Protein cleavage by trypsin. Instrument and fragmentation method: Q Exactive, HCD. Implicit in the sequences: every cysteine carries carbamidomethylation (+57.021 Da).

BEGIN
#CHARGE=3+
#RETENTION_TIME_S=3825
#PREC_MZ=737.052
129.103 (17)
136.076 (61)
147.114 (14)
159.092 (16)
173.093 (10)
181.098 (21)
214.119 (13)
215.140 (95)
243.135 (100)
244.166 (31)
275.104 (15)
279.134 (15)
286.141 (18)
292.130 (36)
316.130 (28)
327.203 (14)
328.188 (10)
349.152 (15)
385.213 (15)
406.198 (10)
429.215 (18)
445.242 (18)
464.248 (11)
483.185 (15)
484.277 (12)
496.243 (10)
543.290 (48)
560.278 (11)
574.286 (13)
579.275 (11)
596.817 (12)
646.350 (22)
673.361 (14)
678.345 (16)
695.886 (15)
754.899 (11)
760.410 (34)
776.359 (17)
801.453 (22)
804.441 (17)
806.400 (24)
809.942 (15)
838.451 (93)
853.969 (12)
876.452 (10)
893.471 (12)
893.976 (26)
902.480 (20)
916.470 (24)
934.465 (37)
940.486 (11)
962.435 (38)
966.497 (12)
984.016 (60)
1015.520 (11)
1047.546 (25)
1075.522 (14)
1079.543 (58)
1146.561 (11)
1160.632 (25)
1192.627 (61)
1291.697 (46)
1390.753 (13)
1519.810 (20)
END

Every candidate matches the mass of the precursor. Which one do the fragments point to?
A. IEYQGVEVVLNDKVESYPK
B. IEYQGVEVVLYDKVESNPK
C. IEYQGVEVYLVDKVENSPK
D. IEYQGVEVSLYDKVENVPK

The answer is B. Looking at matched b and y ions, we get 17 for A, 22 for B, 19 for C and 14 for D.

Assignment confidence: secure
Matched peaks:
y1	147.11
y2	244.17
y4	445.24
y5	574.29
y6	673.36
y7	801.45
y8	916.47
y9	1079.54
y10	1192.63
y10^2+	596.82
y11	1291.70
y11^2+	646.35
y12	1390.75
y12^2+	695.89
y13	1519.81
y13^2+	760.41
y14^2+	809.94
y15^2+	838.45
y16^2+	902.48
y17^2+	984.02
b2	243.14
b3	406.20
y1-18	129.10
y4-18^2+	214.12
y5-17^2+	279.13
y16-18^2+	893.47
y16-17^2+	893.98
a2	215.14
int(GVE)	286.14
int(YQ)	292.13
int(VEV)	328.19
int(YQG)	349.15
int(GVEV)	385.21
Y immonium	136.08